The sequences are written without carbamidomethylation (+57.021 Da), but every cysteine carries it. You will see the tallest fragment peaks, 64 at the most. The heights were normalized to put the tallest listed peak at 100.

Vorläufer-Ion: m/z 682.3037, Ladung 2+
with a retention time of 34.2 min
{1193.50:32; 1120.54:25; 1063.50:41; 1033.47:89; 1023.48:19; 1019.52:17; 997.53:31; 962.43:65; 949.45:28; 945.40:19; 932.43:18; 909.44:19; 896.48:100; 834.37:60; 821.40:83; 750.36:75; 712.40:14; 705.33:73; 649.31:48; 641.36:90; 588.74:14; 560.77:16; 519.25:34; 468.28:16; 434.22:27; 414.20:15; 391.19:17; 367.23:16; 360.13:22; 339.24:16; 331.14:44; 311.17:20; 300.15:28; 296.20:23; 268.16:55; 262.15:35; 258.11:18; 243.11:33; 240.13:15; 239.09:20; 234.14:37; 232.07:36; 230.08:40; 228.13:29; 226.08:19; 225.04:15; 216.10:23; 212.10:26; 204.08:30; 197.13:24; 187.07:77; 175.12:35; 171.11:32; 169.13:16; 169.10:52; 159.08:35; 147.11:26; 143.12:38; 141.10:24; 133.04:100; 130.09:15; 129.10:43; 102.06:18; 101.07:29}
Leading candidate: VACAQEWQESR (firm, 99%)
Molecular formula: C56H86N18O20S; Error: -4.3 ppm; Explained intensity: 34%; Protein match: TIP41-like protein (TIPRL, A0A671TTM7); Protein positions: 92-102; Observed mass: 1362.593 Da
Peaks accounted for: 133.04: immonium C(cam), 1033.47: y8, 705.33: y5, 962.43: y7, 834.37: y6, 331.14: b3, 143.12: a2, 175.12: y1, 262.15: y2, 519.25: y4, 171.11: b2, 1193.50: y9, 101.07: immonium Q, 360.13: int CAQ, 945.40: y7-NH3, 102.06: immonium E, 391.19: y3, 588.74: y9-NH3++
Apparently also in the isolation window: DALNQATSQAESK/2 at m/z 681.83, with 147.11: y1, 187.07: b2, 234.14: y2, 300.15: b3, 414.20: b4, 434.22: y4, 649.31: y6, 750.36: y7, 821.40: y8, 949.45: y9, 1063.50: y10

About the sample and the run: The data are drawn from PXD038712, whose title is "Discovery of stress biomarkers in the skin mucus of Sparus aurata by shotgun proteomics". In terms of species, the sample is from Sparus aurata. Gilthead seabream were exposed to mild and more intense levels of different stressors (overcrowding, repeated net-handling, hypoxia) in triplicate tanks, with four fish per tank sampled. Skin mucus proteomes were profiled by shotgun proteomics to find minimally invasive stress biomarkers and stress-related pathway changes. Sample conditions: material: skin mucus; treatment: hypoxia. Protein digestion was performed with trypsin. The mass spectrometer was Q Exactive.